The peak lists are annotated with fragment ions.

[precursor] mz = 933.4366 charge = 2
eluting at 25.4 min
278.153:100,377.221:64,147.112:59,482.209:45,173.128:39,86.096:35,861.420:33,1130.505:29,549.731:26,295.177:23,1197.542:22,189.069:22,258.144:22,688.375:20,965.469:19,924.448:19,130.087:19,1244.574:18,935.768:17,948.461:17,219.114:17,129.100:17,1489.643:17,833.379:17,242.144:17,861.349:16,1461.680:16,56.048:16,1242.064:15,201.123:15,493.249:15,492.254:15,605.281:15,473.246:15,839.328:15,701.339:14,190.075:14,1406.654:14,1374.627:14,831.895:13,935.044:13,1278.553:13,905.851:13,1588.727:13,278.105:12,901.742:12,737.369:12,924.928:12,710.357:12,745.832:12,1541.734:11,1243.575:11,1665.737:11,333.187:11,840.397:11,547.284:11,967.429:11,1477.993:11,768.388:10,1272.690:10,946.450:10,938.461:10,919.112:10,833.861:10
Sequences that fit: unassigned
Precursor neutral mass: 1864.859 Da

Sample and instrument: The digest was prepared with trypsin. Fragmented by CID.